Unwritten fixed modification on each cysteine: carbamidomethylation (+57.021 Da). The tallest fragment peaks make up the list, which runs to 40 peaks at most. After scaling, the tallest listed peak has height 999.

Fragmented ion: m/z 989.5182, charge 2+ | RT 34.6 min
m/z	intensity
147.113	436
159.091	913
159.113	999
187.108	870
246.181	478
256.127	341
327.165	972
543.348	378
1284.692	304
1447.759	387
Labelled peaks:
147.113	y1
246.181	y2
543.348	y5
187.108	b2
256.127	b3-H2O
327.165	b4-H2O
159.113	a2
159.091	W immonium
Matches:
- SVSAWYGEVKDVNPSIVK (very likely)
Modified residues: none; Error: +0.6 ppm; Backbone bonds with an ion: 4 of 17; From protein: Cysteine-rich venom protein (A0A646QD27); Residues: 118-135; Measured neutral mass: 1977.022 Da; Order not shown by the fragments: S1-V2, S3-N13, P14-I16

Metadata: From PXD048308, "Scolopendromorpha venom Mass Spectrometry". Digest: trypsin. The mass spectrometer used for acquisition was Q Exactive HF.